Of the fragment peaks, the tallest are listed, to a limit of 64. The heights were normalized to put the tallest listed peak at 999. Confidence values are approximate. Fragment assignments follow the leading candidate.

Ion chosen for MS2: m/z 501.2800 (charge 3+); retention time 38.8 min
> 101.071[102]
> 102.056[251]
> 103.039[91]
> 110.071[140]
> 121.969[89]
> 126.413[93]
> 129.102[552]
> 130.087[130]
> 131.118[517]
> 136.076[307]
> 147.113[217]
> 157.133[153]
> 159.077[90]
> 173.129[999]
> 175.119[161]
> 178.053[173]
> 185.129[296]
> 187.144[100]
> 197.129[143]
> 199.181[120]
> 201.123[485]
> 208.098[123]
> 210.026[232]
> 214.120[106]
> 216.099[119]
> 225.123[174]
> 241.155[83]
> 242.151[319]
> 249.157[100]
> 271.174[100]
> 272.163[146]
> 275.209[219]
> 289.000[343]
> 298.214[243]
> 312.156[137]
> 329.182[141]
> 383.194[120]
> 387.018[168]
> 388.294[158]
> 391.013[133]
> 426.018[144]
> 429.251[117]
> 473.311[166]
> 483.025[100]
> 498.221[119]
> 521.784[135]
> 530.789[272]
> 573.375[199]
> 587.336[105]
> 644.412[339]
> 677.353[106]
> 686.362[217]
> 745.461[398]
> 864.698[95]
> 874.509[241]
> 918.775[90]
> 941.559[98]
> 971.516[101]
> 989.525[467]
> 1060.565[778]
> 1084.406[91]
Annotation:
147.113,y1
275.209,y2
388.294,y3
573.375,y5
644.412,y6
745.461,y7
874.509,y8
989.525,y9
1060.565,y10
530.789,y10++
587.336,y11++
242.151,b2
329.182,b3
129.102,y1-H2O
130.087,y1-NH3
971.516,y9-H2O
521.784,y10-H2O++
686.362,y13-NH3++
225.123,b2-NH3
312.156,b3-NH3
272.163,int. SLA
101.071,imm Q
102.056,imm E
First choice: IQSLADETANALKK (almost certain)
Modified residues: none; Chemical formula: C64H112N18O23; Theoretical neutral mass: 1500.8148 Da; Explained intensity: 45%; Observed mass: 1500.818 Da; Order taken from the database: I1-Q2, N10-A11

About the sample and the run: The proteins were cleaved with trypsin. Mass spectrometer: Q Exactive. Fragmentation method: HCD.